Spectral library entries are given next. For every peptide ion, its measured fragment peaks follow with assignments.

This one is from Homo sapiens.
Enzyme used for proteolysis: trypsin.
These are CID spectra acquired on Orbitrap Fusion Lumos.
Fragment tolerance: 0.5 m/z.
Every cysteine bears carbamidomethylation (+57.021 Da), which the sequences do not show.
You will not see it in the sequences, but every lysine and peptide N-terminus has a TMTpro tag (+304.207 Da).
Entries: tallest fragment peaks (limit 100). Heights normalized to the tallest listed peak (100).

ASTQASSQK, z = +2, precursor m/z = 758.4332
- 230.04  8%
- 258.88  2%
- 305.43  5%
- 348.24  13% a(1)
- 376.15  27% b(1)
- 445.27  3%
- 451.15  28% y(1)
- 462.18  3%
- 463.08  10% b(2)
- 518.18  5%
- 520.33  3%
- 545.91  4%
- 561.00  5%
- 562.23  5%
- 564.23  11% b(3)
- 579.29  18% y(2)
- 614.88  2%
- 618.27  4%
- 643.43  3%
- 646.29  2%
- 648.80  2%
- 656.95  2%
- 664.43  6%
- 666.24  23% y(3)
- 667.27  3% y(3) isotope
- 674.20  4% b(4)-H2O
- 676.17  3%
- 692.36  34% b(4)
- 693.56  2% b(4) isotope
- 719.42  5%
- 723.20  2%
- 729.02  2%
- 734.90  5%
- 735.91  6%
- 736.61  4%
- 740.56  9%
- 741.51  4%
- 743.21  2%
- 749.52  72% prec-H2O++
- 752.18  3%
- 753.58  7%
- 763.14  3%
- 776.38  2%
- 782.29  2%
- 795.43  2%
- 805.20  3%
- 806.19  2%
- 814.01  3%
- 824.32  38% y(5)
- 825.21  6% y(5) isotope
- 832.98  3%
- 850.29  23% b(6)
- 919.17  5%
- 935.23  6%
- 936.11  2%
- 937.06  3%
- 937.79  4%
- 938.64  2%
- 944.72  2%
- 952.33  12% y(6)
- 953.50  4% y(6) isotope
- 959.97  2%
- 1030.41  3%
- 1047.17  8%
- 1049.22  7%
- 1053.37  14% y(7)
- 1057.39  5%
- 1058.12  9%
- 1059.43  4%
- 1065.49  25% b(8)
- 1068.18  2%
- 1071.80  3%
- 1082.32  2%
- 1083.23  6%
- 1122.57  3%
- 1140.48  30% y(8)
- 1141.52  5% y(8) isotope
- 1177.47  2%
- 1201.57  2%
- 1211.48  13%
- 1284.42  5%
- 1286.65  34%
- 1321.66  2%
- 1324.50  7%
- 1339.01  5%
- 1340.74  4%
- 1341.67  3%
- 1342.58  11%
- 1343.71  7%
- 1344.54  4%
- 1355.55  30%
- 1356.59  31%
- 1357.68  29%
- 1358.68  100%
- 1359.65  21%
- 1360.69  89%
- 1361.85  21%
- 1363.33  4%
- 1387.76  2%
- 1388.74  3%
Confidence: firm, 99%